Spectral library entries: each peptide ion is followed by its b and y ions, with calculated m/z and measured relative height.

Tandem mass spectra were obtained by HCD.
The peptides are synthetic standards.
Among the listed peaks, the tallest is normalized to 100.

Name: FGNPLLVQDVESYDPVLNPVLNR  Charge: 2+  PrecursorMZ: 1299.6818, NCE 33
175.119: 15 <y1>
205.097: 2 <b2>
289.162: 7 <y2>
319.140: 10 <b3>
402.246: 8 <y3>
416.193: 7 <b4>
501.314: 2 <y4>
529.277: 11 <b5>
598.367: 37 <y5>
642.361: 15 <b6>
712.410: 16 <y6>
741.429: 8 <b7>
825.494: 11 <y7>
869.488: 4 <b8>
1021.615: 100 <y9>
1136.642: 12 <y10>
1299.706: 15 <y11>
1386.738: 18 <y12>
1515.780: 17 <y13>
1614.849: 9 <y14>
1729.875: 11 <y15>
1857.934: 15 <y16>
1957.003: 12 <y17>

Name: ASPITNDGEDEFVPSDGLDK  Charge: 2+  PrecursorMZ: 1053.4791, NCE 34
147.113: 8 <y1>
256.129: 4 <b3>
262.140: 8 <y2>
432.245: 14 <y4>
634.304: 4 <y6>
731.357: 100 <y7>
830.425: 13 <y8>
977.494: 5 <y9>
1106.536: 4 <y10>
1407.627: 3 <y13>
1522.654: 5 <y14>

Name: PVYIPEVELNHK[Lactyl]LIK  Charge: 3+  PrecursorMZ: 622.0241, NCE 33
147.113: 31 <y1>
187.144: 4 <y3^2+>
197.128: 65 <b2>
260.197: 16 <y2>
360.192: 55 <b3>
373.281: 10 <y3>
473.276: 16 <b4>
573.397: 10 <y4>
583.351: 11 <y9^2+>
696.398: 100 <y11^2+>
699.371: 5 <b6>
710.456: 13 <y5>
752.940: 7 <y12^2+>
824.499: 16 <y6>
834.472: 4 <y13^2+>
937.583: 17 <y7>
1066.625: 21 <y8>
1165.694: 18 <y9>
1294.737: 10 <y10>
1391.789: 34 <y11>

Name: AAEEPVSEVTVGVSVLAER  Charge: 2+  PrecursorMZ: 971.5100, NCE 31
143.081: 77 <b2>
175.119: 70 <y1>
272.124: 57 <b3>
304.162: 14 <y2>
375.199: 23 <y3>
401.167: 49 <b4>
488.283: 27 <y4>
498.219: 25 <b5>
587.351: 8 <y5>
597.288: 10 <b6>
673.370: 1 <y13^2+>
674.383: 40 <y6>
684.320: 9 <b7>
771.430: 33 <y15^2+>
773.452: 12 <y7>
813.362: 17 <b8>
830.473: 100 <y8>
900.473: 1 <y17^2+>
912.431: 22 <b9>
929.541: 43 <y9>
1013.479: 6 <b10>
1030.589: 95 <y10>
1112.547: 1 <b11>
1129.658: 67 <y11>
1169.568: 1 <b12>
1258.700: 31 <y12>
1345.732: 64 <y13>
1444.801: 11 <y14>
1454.737: 1 <b15>
1541.853: 53 <y15>
1670.896: 2 <y16>

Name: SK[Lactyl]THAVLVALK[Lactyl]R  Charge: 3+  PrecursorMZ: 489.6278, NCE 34
175.119: 25 <y1>
244.663: 1 <y3^2+>
263.635: 8 <b4^2+>
280.182: 2 <y4^2+>
288.155: 4 <b2>
299.153: 11 <b5^2+>
348.687: 11 <b6^2+>
375.235: 18 <y2>
386.258: 1 <y6^2+>
389.203: 3 <b3>
405.229: 2 <b7^2+>
488.319: 34 <y3>
526.262: 13 <b4>
559.356: 100 <y4>
590.364: 1 <y10^2+>
597.299: 39 <b5>
658.425: 42 <y5>
696.367: 44 <b6>
771.509: 17 <y6>
809.452: 30 <b7>
870.577: 5 <y7>
908.520: 4 <b8>
941.614: 6 <y8>
979.557: 1 <b9>

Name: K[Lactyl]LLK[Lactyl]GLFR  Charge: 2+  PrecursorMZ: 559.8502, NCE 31
175.119: 21 <y1>
314.207: 38 <b2>
322.187: 10 <y2>
346.708: 1 <y5^2+>
403.250: 5 <y6^2+>
427.292: 24 <b3>
435.271: 4 <y3>
459.792: 1 <y7^2+>
492.293: 46 <y4>
627.408: 4 <b4>
684.429: 1 <b5>
692.409: 47 <y5>
797.513: 1 <b6>
805.493: 100 <y6>
918.577: 27 <y7>
944.582: 1 <b7>

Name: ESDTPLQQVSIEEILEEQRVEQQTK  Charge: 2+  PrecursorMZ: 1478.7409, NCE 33
504.278: 45 <y4>
899.411: 42 <b8>
1016.548: 43 <y8>
1029.539: 46 <y17^2+>
1145.591: 60 <y9>
1262.666: 100 <y21^2+>
1274.634: 40 <y10>
1758.887: 66 <y14>
1959.003: 93 <y16>

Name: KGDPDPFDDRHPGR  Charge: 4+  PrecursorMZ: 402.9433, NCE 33
165.100: 12 <y3^2+>
175.119: 100 <y1>
186.124: 5 <b2>
232.140: 9 <y2>
233.630: 3 <y4^2+>
301.151: 54 <b3>
311.680: 49 <y5^2+>
329.193: 35 <y3>
366.181: 8 <y9^3+>
369.194: 60 <y6^2+>
398.203: 18 <b4>
426.707: 36 <y7^2+>
466.252: 22 <y4>
500.241: 64 <y8^2+>
513.230: 34 <b5>
548.768: 70 <y9^2+>
606.281: 3 <y10^2+>
610.283: 3 <b6>